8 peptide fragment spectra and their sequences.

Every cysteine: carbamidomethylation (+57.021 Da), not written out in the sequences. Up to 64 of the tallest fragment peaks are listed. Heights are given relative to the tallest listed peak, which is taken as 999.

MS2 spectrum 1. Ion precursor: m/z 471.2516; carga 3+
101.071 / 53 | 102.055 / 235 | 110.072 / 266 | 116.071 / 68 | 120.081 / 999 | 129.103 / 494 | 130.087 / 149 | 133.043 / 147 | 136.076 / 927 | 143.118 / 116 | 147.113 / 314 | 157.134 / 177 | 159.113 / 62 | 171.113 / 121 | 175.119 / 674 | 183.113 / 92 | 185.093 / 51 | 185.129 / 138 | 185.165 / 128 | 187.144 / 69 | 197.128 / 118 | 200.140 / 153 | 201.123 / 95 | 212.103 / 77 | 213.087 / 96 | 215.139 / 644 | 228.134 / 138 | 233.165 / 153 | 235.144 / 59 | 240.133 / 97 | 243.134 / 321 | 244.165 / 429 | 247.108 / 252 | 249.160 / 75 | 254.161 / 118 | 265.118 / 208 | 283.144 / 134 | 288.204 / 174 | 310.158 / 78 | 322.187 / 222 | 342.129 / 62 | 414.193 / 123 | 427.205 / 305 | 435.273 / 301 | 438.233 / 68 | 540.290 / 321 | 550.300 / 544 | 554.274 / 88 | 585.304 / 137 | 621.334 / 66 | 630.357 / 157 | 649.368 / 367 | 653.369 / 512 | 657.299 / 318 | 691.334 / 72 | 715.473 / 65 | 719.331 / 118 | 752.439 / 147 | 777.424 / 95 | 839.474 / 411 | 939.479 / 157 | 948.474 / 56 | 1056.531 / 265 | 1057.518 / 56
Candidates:
1. LELGCSVLLHDR, 0.99
Matched intensity: 32%
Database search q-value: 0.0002
Neutral mass: 1410.733 Da
Residues whose order the peaks leave open: L1-E2, G4-C5, H10-D11
Ions assigned:
102.055	imm(E)
110.072	imm(H)
133.043	imm(C(cam))
175.119	y1
215.139	a2
243.134	b2
427.205	y3
540.290	y4
585.304	y10++
653.369	y5
752.439	y6
839.474	y7
1056.531	y9

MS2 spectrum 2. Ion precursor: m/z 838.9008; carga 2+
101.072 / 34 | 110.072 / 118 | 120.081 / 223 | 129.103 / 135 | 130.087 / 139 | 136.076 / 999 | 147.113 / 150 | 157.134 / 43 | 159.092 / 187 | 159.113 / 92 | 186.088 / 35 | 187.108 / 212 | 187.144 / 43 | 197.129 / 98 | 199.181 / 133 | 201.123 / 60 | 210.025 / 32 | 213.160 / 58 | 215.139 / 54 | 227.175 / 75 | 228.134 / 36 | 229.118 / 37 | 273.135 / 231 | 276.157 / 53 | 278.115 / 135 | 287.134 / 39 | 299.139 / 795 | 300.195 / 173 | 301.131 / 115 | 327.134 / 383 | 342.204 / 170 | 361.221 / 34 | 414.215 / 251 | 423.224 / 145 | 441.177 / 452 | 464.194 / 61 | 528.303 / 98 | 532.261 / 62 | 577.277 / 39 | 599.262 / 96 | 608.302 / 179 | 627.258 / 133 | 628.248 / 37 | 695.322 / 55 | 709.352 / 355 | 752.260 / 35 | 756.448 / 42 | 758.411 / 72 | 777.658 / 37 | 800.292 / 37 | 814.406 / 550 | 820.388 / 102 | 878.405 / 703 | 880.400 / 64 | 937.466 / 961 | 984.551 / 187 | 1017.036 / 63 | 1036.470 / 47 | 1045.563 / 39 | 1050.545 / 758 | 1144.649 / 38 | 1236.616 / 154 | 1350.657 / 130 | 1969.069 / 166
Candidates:
1. YYNWLVETGQFEK, 0.99
Matched intensity: 69%
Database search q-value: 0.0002
Neutral mass: 1675.787 Da
Residues whose order the peaks leave open: V6-E7, G9-Q10
Ions assigned:
101.072	imm(Q)
120.081	imm(F)
129.103	y1-H2O
130.087	y1-NH3
136.076	imm(Y)
147.113	y1
159.092	imm(W)
186.088	internal GQ
201.123	internal VE-CO
213.160	internal LV
229.118	internal VE
273.135	internal NW-CO
276.157	y2
278.115	internal YN
287.134	internal TGQ
299.139	a2
301.131	internal NW
327.134	b2
342.204	internal LVE
414.215	internal NWL
423.224	y3
441.177	b3
464.194	internal YNW
577.277	internal YNWL
599.262	a4
608.302	y5
627.258	b4
709.352	y6
820.388	y7-H2O
937.466	y8
1050.545	y9
1236.616	y10
1350.657	y11

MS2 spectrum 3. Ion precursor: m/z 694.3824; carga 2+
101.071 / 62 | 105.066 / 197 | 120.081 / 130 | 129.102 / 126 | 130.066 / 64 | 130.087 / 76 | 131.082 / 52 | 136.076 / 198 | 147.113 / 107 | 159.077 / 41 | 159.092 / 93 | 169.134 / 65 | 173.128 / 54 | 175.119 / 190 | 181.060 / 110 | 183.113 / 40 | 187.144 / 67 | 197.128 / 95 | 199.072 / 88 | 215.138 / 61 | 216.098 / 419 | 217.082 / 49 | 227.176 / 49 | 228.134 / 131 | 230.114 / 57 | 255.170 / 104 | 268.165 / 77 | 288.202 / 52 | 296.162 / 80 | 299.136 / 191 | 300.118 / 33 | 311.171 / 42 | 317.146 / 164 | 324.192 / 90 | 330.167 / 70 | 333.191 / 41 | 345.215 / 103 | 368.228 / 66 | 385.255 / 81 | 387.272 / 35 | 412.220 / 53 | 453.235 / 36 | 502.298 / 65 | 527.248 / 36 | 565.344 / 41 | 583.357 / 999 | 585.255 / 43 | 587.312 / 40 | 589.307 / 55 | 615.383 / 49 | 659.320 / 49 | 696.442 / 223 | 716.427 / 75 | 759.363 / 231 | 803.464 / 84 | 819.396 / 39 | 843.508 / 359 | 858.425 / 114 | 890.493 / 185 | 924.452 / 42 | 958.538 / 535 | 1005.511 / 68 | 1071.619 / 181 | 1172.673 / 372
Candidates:
1. SQTLDFIPTPLR, 0.99
Matched intensity: 60%
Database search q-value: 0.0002
Neutral mass: 1386.750 Da
Residues whose order the peaks leave open: S1-Q2, P8-T9
Ions assigned:
101.071	imm(Q)
120.081	imm(F)
175.119	y1
187.144	internal TL-CO
197.128	internal TL-H2O
199.072	b2-NH3
215.138	internal TL
216.098	b2
230.114	internal QT
288.202	y2
296.162	internal PTP
299.136	b3-H2O
300.118	b3-NH3
317.146	b3
330.167	internal TLD
368.228	y3-NH3
385.255	y3
412.220	b4-H2O
527.248	b5-H2O
565.344	y5-H2O
583.357	y5
696.442	y6
843.508	y7
958.538	y8
1071.619	y9
1172.673	y10

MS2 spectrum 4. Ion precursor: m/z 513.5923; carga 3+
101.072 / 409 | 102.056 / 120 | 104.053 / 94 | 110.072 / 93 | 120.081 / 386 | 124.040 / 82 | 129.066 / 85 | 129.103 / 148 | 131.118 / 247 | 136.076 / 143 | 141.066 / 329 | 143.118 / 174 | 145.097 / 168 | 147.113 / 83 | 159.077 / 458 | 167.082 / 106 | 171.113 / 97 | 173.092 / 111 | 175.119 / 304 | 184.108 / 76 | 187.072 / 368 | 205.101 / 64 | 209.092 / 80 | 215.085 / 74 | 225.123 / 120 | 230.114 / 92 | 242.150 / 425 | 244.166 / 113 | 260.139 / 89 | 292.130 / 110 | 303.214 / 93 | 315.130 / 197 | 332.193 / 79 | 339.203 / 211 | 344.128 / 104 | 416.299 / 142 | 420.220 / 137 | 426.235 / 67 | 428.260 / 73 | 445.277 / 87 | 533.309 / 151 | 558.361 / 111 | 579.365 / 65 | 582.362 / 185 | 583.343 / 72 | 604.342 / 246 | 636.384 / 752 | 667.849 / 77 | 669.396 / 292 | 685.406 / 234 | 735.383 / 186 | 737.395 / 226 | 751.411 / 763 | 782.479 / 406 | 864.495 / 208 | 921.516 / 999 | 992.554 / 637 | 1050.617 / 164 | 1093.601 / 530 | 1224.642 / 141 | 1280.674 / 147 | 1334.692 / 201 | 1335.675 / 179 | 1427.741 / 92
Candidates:
1. GEQMTAGLDGYIKR, 0.99
Matched intensity: 59%
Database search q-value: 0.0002
Neutral mass: 1537.755 Da
Residues whose order the peaks leave open: G1-E2
Ions assigned:
101.072	imm(Q)
102.056	imm(E)
104.053	imm(M)
129.066	internal AG
136.076	imm(Y)
143.118	internal GL-CO
145.097	internal TA-CO
159.077	a2
171.113	internal GL
173.092	internal TA
175.119	y1
187.072	b2
230.114	internal TAG
242.150	internal AGL
303.214	y2
315.130	b3
416.299	y3
579.365	y4
636.384	y5
667.849	y12-H2O++
751.411	y6
864.495	y7
921.516	y8
992.554	y9
1093.601	y10
1224.642	y11
1334.692	y12-H2O
1335.675	y12-NH3

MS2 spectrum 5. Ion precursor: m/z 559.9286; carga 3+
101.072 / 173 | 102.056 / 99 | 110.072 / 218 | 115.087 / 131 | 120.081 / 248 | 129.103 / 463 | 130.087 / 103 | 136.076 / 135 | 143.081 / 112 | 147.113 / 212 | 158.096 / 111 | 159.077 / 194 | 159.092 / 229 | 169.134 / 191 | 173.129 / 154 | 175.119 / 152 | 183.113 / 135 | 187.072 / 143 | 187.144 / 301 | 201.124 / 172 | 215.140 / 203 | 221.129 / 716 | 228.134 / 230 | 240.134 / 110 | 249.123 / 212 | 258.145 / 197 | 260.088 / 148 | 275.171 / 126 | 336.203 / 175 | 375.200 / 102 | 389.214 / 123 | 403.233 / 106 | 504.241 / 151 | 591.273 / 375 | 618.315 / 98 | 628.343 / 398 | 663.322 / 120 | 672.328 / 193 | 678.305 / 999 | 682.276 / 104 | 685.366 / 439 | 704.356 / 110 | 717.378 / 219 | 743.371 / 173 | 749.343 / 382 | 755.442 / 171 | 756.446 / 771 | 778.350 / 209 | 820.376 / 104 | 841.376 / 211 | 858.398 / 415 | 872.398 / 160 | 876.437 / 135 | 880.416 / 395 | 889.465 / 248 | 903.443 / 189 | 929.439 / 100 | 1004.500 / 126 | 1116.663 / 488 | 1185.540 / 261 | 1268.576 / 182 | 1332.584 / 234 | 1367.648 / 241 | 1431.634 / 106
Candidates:
1. WKEDLADAASSDNQK, 0.99
Matched intensity: 34%
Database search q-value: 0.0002
Neutral mass: 1676.764 Da
Residues whose order the peaks leave open: W1-K2, E3-L5
Ions assigned:
101.072	imm(Q)
102.056	imm(E)
129.103	y1-H2O
130.087	y1-NH3
147.113	y1
158.096	b2++
159.092	imm(W)
258.145	y2-NH3
275.171	y2
389.214	y3
504.241	y4
591.273	y5
672.328	b5
678.305	y6
743.371	b6
749.343	y7
820.376	y8
841.376	b7-NH3
858.398	b7
929.439	b8

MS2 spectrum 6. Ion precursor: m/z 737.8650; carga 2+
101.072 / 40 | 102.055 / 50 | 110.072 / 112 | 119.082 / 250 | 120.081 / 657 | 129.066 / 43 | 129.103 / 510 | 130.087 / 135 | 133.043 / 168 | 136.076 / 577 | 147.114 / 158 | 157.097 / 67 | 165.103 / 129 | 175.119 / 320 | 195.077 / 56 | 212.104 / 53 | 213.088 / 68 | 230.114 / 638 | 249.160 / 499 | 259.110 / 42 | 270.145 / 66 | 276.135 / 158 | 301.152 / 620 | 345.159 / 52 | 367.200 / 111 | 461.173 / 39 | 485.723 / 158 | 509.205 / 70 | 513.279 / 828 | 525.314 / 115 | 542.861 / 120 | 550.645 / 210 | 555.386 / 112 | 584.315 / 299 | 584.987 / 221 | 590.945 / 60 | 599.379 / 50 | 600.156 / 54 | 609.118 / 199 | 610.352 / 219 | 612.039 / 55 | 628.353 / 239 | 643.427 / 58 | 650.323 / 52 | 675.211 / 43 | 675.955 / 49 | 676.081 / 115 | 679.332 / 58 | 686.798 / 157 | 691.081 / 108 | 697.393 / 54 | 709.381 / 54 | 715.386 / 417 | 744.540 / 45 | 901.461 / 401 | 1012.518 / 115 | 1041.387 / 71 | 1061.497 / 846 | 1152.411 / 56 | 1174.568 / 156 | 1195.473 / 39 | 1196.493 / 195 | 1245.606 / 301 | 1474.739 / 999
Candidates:
1. TQAICWSPNNKR, 0.99
Matched intensity: 32%
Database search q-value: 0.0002
Neutral mass: 1473.715 Da
Residues whose order the peaks leave open: T1-Q2, P8-K11
Ions assigned:
101.072	imm(Q)
133.043	imm(C(cam))
175.119	y1
212.104	b2-H2O
213.088	b2-NH3
230.114	b2
301.152	b3
345.159	internal AIC
628.353	y5
715.386	y6
901.461	y7
1061.497	y8
1245.606	y10

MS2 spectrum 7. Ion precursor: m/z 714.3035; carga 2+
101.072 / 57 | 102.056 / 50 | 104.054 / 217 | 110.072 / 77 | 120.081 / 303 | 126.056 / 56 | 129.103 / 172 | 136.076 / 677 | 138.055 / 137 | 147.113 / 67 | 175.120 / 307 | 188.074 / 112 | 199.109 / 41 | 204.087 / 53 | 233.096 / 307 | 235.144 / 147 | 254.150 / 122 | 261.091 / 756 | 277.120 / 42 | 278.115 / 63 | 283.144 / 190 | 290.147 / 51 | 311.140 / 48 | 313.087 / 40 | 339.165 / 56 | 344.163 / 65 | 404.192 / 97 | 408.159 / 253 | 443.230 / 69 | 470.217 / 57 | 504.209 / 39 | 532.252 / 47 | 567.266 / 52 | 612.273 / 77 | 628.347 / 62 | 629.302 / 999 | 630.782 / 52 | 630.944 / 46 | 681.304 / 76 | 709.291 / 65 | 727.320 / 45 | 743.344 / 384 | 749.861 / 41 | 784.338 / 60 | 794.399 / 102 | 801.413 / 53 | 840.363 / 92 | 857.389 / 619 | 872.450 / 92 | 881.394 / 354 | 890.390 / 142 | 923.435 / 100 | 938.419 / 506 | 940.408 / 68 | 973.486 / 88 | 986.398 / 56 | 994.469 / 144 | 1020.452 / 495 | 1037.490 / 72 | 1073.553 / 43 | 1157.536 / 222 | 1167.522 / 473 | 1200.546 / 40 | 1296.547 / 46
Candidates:
1. MEFYNNPQNDR, 0.99
Matched intensity: 63%
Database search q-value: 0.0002
Neutral mass: 1426.592 Da
Residues whose order the peaks leave open: M1-E2
Ions assigned:
101.072	imm(Q)
102.056	imm(E)
104.054	imm(M)
120.081	imm(F)
136.076	imm(Y)
175.120	y1
233.096	a2
261.091	b2
277.120	internal EF
278.115	internal YN
283.144	internal FY-CO
290.147	y2
311.140	internal FY
404.192	y3
408.159	b3
532.252	y4
612.273	y5-NH3
629.302	y5
743.344	y6
840.363	y7-NH3
857.389	y7
1020.452	y8
1167.522	y9

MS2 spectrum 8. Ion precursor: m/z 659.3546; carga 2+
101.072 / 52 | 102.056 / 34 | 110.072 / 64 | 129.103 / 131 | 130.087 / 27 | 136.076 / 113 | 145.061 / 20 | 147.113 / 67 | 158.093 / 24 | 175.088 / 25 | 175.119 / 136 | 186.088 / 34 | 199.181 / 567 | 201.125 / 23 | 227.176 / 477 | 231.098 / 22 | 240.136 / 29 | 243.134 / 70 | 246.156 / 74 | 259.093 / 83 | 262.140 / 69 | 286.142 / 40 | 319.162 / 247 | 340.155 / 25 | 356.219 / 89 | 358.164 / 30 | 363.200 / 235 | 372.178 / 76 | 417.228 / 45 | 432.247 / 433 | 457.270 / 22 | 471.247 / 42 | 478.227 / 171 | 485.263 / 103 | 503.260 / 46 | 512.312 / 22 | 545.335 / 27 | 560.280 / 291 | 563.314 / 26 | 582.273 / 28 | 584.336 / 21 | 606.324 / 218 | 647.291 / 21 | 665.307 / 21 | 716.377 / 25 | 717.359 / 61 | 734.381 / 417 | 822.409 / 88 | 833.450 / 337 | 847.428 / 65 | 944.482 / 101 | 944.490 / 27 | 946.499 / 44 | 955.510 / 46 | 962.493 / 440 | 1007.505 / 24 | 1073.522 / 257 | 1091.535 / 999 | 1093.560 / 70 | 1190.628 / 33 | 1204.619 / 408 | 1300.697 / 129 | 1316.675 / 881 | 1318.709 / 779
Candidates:
1. LLEEVQKDTSR, 0.99
Matched intensity: 58%
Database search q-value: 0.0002
Neutral mass: 1316.695 Da
Residues whose order the peaks leave open: T9-S10
Ions assigned:
101.072	imm(Q)
102.056	imm(E)
158.093	y1-NH3
175.119	y1
199.181	a2
227.176	b2
231.098	internal EE-CO
243.134	internal LE
259.093	internal EE
356.219	b3
358.164	internal EEV
363.200	y3
372.178	internal LEE
417.228	y7++
457.270	a4
471.247	internal LEEV
478.227	y4
485.263	b4
584.336	b5
606.324	y5
716.377	y6-H2O
717.359	y6-NH3
734.381	y6
833.450	y7
944.482	y8-H2O
955.510	b8
962.493	y8
1073.522	y9-H2O
1091.535	y9
1204.619	y10

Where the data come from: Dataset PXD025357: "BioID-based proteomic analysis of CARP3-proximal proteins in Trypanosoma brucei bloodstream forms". The sample originates from Trypanosoma brucei. Digest: trypsin. Acquisition instrument: Q Exactive. Peaks come from MaxQuant's processed lists, in which most multiply charged fragments are given as 1+.